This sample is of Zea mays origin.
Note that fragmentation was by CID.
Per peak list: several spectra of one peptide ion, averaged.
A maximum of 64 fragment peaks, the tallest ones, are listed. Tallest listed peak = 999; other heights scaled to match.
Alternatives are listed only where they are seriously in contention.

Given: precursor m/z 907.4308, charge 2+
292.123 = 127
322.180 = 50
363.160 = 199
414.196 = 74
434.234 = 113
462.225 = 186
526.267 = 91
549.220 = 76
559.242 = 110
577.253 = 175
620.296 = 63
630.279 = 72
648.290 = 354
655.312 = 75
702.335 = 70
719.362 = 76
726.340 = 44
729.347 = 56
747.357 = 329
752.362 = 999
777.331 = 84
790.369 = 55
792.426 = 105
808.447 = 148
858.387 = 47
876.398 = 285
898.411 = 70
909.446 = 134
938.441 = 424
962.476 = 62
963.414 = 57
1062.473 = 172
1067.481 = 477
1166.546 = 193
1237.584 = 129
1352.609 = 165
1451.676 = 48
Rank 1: AYGAVDAVEWPEGFFR
Assignment confidence: confident, 99%
Backbone bonds with an ion: 12 of 15; Order not shown by the fragments: A1-Y2, G13-F14, F15-R16
Marked peaks: 292.123 b3; 322.180 y2; 363.160 b4; 434.234 a5; 462.225 b5; 526.267 y4; 559.242 b6-H2O; 577.253 b6; 620.296 a7; 630.279 b7-H2O; 648.290 b7; 655.312 y5; 719.362 a8; 726.340 y12++; 729.347 b8-H2O; 747.357 b8; 752.362 y6; 790.369 y14++; 858.387 b9-H2O; 876.398 b9; 898.411 parent-H2O++; 938.441 y7; 1062.473 b10; 1067.481 y8; 1166.546 y9; 1237.584 y10; 1352.609 y11; 1451.676 y12